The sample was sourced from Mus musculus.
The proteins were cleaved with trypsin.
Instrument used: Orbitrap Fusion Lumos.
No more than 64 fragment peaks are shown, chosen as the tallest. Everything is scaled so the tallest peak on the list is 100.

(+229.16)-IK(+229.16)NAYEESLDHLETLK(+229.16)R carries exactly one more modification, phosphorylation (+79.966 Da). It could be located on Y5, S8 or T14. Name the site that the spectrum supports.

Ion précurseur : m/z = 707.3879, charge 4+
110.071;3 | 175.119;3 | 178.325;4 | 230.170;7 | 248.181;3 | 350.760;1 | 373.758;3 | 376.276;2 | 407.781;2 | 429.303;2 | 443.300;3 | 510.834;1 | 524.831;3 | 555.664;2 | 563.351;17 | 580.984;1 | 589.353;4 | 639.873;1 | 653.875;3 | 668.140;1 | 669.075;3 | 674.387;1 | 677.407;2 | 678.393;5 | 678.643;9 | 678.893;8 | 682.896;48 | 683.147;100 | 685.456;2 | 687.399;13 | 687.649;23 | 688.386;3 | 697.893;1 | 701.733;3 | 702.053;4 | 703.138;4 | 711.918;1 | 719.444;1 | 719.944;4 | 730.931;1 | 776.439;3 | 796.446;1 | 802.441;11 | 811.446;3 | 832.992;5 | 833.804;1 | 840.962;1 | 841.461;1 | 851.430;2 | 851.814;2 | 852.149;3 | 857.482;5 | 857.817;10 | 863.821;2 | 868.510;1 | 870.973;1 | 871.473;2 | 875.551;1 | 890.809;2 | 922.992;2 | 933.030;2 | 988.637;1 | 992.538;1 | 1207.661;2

The ions b5^2 at 524.831, b6^2 at 589.353 and b7^2 at 653.875 fit S8 and not Y5. The evidence from y4^2 at 373.758, y7^2 at 563.351 and y9^2 at 677.407 fits S8 and not T14. The site is S8: (+229.16)-IK(+229.16)NAYEES(+79.97)LDHLETLK(+229.16)R.

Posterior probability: 99%
What each peak is:
* 175.12 = y1
* 373.76 = y4^2
* 875.55 = y5
* 988.64 = y6
* 563.35 = y7^2
* 677.41 = y9^2
* 350.76 = b2^2
* 407.78 = b3^2
* 443.30 = b4^2
* 524.83 = b5^2
* 589.35 = b6^2
* 653.88 = b7^2
* 851.43 = b10^2
* 711.92 = y10-98^2
* 776.44 = y11-98^2
* 840.96 = y12-98^2
* 688.39 = b8-98^2
* 802.44 = b10-98^2
* 870.97 = b11-98^2
* 682.90 = p-98^4
* 703.14 = p-17^4
* 110.07 = imm. H
* 230.17 = intact tag
* 683.15 = p-98^4 iso1
* 841.46 = y12-98^2 iso1
* 871.47 = b11-98^2 iso1